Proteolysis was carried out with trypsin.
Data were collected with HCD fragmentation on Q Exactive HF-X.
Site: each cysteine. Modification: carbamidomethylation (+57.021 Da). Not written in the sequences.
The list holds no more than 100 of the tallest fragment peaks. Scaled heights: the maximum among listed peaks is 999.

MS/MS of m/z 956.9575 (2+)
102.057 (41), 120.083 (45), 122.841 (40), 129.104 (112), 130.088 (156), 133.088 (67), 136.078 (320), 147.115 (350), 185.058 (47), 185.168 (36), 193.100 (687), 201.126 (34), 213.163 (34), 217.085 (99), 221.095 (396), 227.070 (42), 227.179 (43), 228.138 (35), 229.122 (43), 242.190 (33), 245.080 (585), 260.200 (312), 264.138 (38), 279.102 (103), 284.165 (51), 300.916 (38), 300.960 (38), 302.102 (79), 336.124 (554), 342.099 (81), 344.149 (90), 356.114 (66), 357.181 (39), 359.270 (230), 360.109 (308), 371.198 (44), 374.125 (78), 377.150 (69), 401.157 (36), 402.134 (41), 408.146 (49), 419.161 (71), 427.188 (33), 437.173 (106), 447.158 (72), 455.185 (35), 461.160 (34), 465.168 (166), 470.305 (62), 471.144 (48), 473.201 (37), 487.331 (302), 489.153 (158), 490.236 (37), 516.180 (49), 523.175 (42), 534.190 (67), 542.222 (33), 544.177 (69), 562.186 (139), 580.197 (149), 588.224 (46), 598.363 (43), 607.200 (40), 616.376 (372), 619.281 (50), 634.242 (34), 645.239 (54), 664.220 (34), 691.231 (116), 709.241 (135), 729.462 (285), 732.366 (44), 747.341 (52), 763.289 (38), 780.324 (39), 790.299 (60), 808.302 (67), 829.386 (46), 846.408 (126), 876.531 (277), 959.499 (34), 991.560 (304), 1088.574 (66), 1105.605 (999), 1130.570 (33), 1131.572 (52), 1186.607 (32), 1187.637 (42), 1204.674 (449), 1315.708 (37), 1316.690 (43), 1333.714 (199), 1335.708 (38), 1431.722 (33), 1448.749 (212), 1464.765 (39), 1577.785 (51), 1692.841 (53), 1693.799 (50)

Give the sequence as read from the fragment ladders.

The precursor ion (m/z 956.9575, charge 2+) has a neutral mass of 1911.900 Da.

y series | from C-terminus | start H2O + H+ (19.018):
y1 147.115: +128.097 = K
y2 260.200: +113.085 = L/I
y3 359.270: +99.070 = V
y4 487.331: +128.061 = Q
y5 616.376: +129.045 = E
y6 729.462: +113.086 = L/I
y7 876.531: +147.069 = F
y8 991.560: +115.029 = D
y9 1105.605: +114.045 = N
y10 1204.674: +99.069 = V
y11 1333.714: +129.040 = E
y12 1448.749: +115.035 = D
y13 1577.785: +129.036 = E
Subtract the last y ion from the whole peptide (MH+): 335.12 = a gap, not read here

Beginning at a proton (1.007), read the b ions from the N-terminus:
b2 221.095: +220.088 = a gap (could be G + Y, in either order)
b3 336.124: +115.029 = D
b4 465.168: +129.044 = E
b5 580.197: +115.029 = D
b6 709.241: +129.044 = E

The steps fix <gap 220.088>DEDEVNDFLEQVLK, where a mass stands for residues that they leave open. Each L may be isoleucine.

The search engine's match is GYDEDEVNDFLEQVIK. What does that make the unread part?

The gap of 220.088 is GY, calculated 220.085.
Whole peptide: calculated 1911.874 Da, measured 1911.900.

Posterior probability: 99%
Interpreted peaks: 1105.605: y9+, 193.100: a2+, 245.080: int DE, 336.124: b3+, 1204.674: y10+, 221.095: b2+, 616.376: y5+, 147.115: y1+, 136.078: imm Y, 260.200: y2+, 360.109: int DED, 991.560: y8+, 487.331: y4+, 729.462: y6+, 876.531: y7+, 359.270: y3+, 1448.749: y12+, 1333.714: y11+, 465.168: b4+, 489.153: int DEDE, 130.088: y1-NH3+, 580.197: b5+, 562.186: b5-H2O+, 709.241: b6+, 691.231: b6-H2O+, 129.104: y1-H2O+, 437.173: a4+, 279.102: int YD, 217.085: int DE-CO, 344.149: int DEV, 342.099: int DED-H2O, 374.125: int EDE, 447.158: b4-H2O+, 377.150: int NDF, 1088.574: y9-NH3+, 356.114: int EDE-H2O, 470.305: y4-NH3+, 790.299: b7-H2O+, 1577.785: y13+, 408.146: int YDE, 120.083: imm F, 371.198: int LEQ, 598.363: y5-H2O+, 1316.690: y11-NH3+, 229.122: int EV, 1187.637: y10-NH3+, 227.070: int DE-H2O, 523.175: int YDED, 102.057: imm E, 357.181: int EQV, 490.236: int NDFL, 1315.708: y11-H2O+, 185.168: int VI-CO, 228.138: int QV, 213.163: int VI, 201.126: int EV-CO, 242.190: y2-H2O+, 1431.722: y12-NH3+